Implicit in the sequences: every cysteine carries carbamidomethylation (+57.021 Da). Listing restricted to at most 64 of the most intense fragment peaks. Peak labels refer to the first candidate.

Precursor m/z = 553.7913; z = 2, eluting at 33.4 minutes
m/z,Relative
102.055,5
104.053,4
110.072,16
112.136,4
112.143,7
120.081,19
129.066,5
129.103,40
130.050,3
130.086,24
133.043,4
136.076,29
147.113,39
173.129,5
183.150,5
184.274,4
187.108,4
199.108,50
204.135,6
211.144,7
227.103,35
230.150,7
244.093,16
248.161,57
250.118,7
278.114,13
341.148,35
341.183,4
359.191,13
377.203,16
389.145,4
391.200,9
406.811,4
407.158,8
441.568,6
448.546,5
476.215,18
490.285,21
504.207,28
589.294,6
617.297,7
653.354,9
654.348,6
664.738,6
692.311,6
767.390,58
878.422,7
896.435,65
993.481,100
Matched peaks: -
Candidate: unidentified
Precursor neutral mass: 1105.568 Da

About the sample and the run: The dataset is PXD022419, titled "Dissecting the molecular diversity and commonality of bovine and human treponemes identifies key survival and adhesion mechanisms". Sample conditions: organism: Treponema pedis; material: cell pellet. Cleaved with trypsin. Recorded on Q Exactive.